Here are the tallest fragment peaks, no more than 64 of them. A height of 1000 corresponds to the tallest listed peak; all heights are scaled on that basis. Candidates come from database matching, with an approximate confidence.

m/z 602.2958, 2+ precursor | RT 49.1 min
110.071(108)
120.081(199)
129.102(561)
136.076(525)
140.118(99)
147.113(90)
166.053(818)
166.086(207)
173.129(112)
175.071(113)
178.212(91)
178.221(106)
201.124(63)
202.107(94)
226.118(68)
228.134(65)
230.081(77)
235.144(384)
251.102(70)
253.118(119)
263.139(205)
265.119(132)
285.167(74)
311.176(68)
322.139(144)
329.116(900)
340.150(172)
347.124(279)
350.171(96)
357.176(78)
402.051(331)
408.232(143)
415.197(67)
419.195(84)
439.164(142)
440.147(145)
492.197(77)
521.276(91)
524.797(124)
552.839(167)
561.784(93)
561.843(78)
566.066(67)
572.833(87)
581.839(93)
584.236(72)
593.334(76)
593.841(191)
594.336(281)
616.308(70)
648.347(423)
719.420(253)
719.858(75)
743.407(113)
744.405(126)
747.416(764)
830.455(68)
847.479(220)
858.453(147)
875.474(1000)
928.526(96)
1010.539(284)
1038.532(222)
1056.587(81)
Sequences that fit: {"QRSYLVQYM(ox)": "secure, 98%"}
PTMs: oxidation on M9
Molecular formula: C53H82N14O16S
Error: +1.4 ppm
Bond coverage: 5 of 8
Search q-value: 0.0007
Source protein: Regulator of nonsense transcripts 1 (UPF1, Q92900)
Protein positions: 810-818
Taxon: Homo sapiens
Order not fixed by the main ion series: Q1-R2, S3-L5
Peak labels:
110.071(108) [none]
120.081(199) [none]
129.102(561) [none]
136.076(525) [Imm-Y]
140.118(99) [none]
147.113(90) [none]
166.053(818) [y1]
166.086(207) [none]
173.129(112) [none]
175.071(113) [none]
178.212(91) [none]
178.221(106) [none]
201.124(63) [none]
202.107(94) [none]
226.118(68) [none]
228.134(65) [VQ internal]
230.081(77) [none]
235.144(384) [none]
251.102(70) [SY internal]
253.118(119) [none]
263.139(205) [none]
265.119(132) [y2-CH4SO]
285.167(74) [b2]
311.176(68) [none]
322.139(144) [none]
329.116(900) [y2]
340.150(172) [none]
347.124(279) [none]
350.171(96) [none]
357.176(78) [none]
402.051(331) [none]
408.232(143) [none]
415.197(67) [none]
419.195(84) [none]
439.164(142) [y3-H2O]
440.147(145) [y3-NH3]
492.197(77) [none]
521.276(91) [none]
524.797(124) [none]
552.839(167) [none]
561.784(93) [none]
561.843(78) [none]
566.066(67) [none]
572.833(87) [none]
581.839(93) [none]
584.236(72) [none]
593.334(76) [none]
593.841(191) [none]
594.336(281) [none]
616.308(70) [none]
648.347(423) [b5]
719.420(253) [a6]
719.858(75) [none]
743.407(113) [none]
744.405(126) [none]
747.416(764) [b6]
830.455(68) [none]
847.479(220) [a7]
858.453(147) [b7-NH3]
875.474(1000) [b7]
928.526(96) [none]
1010.539(284) [a8]
1038.532(222) [b8]
1056.587(81) [none]

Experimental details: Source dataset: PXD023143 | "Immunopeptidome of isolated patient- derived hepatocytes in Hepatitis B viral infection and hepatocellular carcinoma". The sample was prepared from Homo sapiens. Sample details: extract: HLA-I bound peptides (immunoprecipitation). Note that the peptides were measured with no protease digestion. Peptides were fragmented with HCD and the spectra were recorded on Orbitrap Fusion Lumos.